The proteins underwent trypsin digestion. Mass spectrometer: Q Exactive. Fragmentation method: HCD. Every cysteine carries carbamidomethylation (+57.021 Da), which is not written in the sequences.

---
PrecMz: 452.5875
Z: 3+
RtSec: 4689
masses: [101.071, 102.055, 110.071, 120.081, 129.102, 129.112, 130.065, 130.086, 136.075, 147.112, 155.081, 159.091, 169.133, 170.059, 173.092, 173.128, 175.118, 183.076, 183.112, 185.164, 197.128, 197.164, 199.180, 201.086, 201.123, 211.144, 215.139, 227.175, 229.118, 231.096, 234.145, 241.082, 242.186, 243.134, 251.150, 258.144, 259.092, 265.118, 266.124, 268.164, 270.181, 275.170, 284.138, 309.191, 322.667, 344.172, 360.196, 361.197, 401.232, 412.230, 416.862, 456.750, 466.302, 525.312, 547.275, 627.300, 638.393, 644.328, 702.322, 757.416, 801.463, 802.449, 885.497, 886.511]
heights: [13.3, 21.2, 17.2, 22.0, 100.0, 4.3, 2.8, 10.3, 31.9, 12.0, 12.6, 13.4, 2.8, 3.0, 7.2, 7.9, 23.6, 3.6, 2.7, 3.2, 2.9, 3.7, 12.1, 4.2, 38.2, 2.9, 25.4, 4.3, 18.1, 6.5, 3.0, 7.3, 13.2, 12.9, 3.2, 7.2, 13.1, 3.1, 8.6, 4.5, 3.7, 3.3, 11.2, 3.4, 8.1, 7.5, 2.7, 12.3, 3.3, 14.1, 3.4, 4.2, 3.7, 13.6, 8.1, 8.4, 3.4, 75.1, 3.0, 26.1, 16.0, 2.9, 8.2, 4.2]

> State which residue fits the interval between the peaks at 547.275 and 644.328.
Gap 97.053: proline (P), residue mass 97.053.

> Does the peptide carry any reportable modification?
Modifications to report: none.

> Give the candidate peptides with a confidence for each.
* VEELKLPWWR (0.99)

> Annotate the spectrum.
- immonium E, 102.055
- immonium R, 129.112
- immonium W, 159.091
- y1, 175.118
- a2, 201.123
- b2, 229.118
- y4^2+, 322.667
- y2-NH3, 344.172
- y2, 361.197
- y3, 547.275
- y4-NH3, 627.300
- y4, 644.328
- y5, 757.416

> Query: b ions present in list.
b2.

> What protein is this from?
Protein FAM83C (FAM83C, Q9BQN1), residues 23 to 32.

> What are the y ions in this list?
y1, y2, y3, y4 and y5.

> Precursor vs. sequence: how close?
Referenced to the computed m/z of 452.5872, the error is +0.7 ppm.